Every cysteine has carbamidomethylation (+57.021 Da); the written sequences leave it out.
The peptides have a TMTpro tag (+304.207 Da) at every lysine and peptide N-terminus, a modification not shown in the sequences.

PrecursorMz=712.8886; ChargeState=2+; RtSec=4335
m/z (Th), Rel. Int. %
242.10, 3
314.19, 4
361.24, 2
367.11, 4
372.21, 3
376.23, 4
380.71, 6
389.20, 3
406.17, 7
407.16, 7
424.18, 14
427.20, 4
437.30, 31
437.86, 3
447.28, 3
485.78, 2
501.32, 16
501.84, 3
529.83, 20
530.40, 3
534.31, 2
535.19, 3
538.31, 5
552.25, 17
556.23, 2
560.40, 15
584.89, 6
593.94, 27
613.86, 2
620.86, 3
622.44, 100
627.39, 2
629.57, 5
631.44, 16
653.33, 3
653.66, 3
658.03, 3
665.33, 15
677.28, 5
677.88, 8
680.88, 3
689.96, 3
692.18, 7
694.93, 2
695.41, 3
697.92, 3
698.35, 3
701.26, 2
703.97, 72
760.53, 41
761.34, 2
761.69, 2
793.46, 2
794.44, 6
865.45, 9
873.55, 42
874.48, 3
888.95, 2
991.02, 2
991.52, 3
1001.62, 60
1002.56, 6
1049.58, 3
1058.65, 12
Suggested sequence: AAIAELQGQGY
How sure: 99%
PTMs: only the fixed ones | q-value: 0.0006 | From protein: Isocitrate dehydrogenase [NADP] (KY5_1371c, A0A291Q3V9) | Protein positions: 95-105 | Organism: Streptomyces formicae | Observed mass: 1423.763 Da | Specificity: one end was not made by the enzyme | Order not shown by the fragments: Q9-Y11
Identified fragments: 367.11 -> y3, 376.23 -> b1, 406.17 -> y4-H2O, 407.16 -> y4-NH3, 424.18 -> y4, 447.28 -> b2, 535.19 -> y5-NH3, 552.25 -> y5, 560.40 -> b3, 631.44 -> b4, 665.33 -> y6, 703.97 -> precursor-H2O++, 760.53 -> b5, 761.34 -> b5 13C, 794.44 -> y7, 865.45 -> y8, 873.55 -> b6, 874.48 -> b6 13C, 1001.62 -> b7, 1002.56 -> b7 13C, 1049.58 -> y10, 1058.65 -> b8

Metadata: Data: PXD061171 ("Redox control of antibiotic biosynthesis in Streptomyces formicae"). Species: Streptomyces formicae. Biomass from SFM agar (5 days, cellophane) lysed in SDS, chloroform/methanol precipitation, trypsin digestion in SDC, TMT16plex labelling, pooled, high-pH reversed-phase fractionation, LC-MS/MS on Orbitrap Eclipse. Recorded for this sample: material: whole-cell biomass; medium: SFM agar; time: 5 days growth. Proteolysis was carried out with trypsin. Spectra were acquired by CID fragmentation; the instrument was Orbitrap Eclipse. The fragment scans are low resolution (about ±0.5 m/z).